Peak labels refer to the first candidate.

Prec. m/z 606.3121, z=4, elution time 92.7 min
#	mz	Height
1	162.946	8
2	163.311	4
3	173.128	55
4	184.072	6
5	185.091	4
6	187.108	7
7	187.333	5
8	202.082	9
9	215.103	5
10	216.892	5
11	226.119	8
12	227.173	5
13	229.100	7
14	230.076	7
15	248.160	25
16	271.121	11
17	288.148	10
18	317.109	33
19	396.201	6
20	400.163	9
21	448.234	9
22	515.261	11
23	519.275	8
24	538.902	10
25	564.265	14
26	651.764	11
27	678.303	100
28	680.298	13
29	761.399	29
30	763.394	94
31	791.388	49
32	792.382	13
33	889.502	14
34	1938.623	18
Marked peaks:
y2	248.160
y4	448.234
y5	519.275
y7	761.399
y8	889.502
b2	288.148
b4	564.265
b5	678.303
b6	791.388
b6²⁺	396.201
b2-NH3	271.121
b3-NH3	400.163
a6	763.394
internal SN-H2O	184.072
internal DV-CO	187.108
internal SN	202.082
internal DV	215.103
internal LL	227.173
internal ND	230.076
internal SND	317.109
Best match: MREFNLLSNDVDVKELAAETK
Confidence: strong, 90%
Molecular formula: C104H172N28O36S | Monoisotopic mass: 2421.2210 Da | Precursor error: -0.7 ppm | Bonds covered: 9 of 20 | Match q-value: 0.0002 | Neutral mass: 2421.219 Da | Order not shown by the fragments: M1-R2, E3-F4, L7-V13, E15-L16, A18-E19, T20-K21

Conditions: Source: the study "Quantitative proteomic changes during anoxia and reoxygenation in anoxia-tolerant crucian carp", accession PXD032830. Sample conditions: organism: Carassius carassius. Digested with trypsin. Measured on Q Exactive.